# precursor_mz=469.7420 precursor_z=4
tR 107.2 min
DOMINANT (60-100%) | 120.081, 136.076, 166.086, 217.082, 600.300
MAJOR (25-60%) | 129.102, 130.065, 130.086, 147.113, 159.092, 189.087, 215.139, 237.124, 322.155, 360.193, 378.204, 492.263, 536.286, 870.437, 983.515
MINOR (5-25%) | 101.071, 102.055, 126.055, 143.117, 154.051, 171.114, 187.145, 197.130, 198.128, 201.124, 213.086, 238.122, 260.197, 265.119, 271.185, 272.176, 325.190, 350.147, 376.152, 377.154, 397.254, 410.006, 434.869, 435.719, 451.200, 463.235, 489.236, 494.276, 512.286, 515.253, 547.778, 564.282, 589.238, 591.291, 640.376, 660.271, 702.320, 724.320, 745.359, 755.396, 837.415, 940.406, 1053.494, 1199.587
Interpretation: LTYWISELDDKDHIK
Conf.: firm, 99%
Theoretical neutral mass: 1874.9414 Da
Error: -1.3 ppm
Cleavages seen: 12 of 14
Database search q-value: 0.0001
Fragment matches: [(147.113, "y1"), (260.197, "y2"), (397.254, "y3"), (512.286, "y4"), (640.376, "y5"), (755.396, "y6"), (870.437, "y7"), (435.719, "y7++"), (983.515, "y8"), (492.263, "y8++"), (1199.587, "y10"), (600.300, "y10++"), (215.139, "b2"), (378.204, "b3"), (564.282, "b4"), (129.102, "y1-H2O"), (130.086, "y1-NH3"), (494.276, "y4-H2O"), (547.778, "y9-H2O++"), (591.291, "y10-H2O++"), (197.130, "b2-H2O"), (360.193, "b3-H2O"), (187.145, "a2"), (536.286, "a4"), (189.087, "internal-SE-CO"), (201.124, "internal-IS"), (217.082, "internal-SE"), (237.124, "internal-TY-CO"), (265.119, "internal-TY"), (322.155, "internal-YW-CO"), (350.147, "internal-YW"), (451.200, "internal-TYW"), (463.235, "internal-YWI"), (102.055, "immonium E"), (136.076, "immonium Y"), (159.092, "immonium W")]

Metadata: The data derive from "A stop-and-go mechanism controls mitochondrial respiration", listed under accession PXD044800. The sample analysed here came from Saccharomyces cerevisiae. The sample: material: mitochondria. For digestion, trypsin was used. MS instrument: Orbitrap Exploris 480.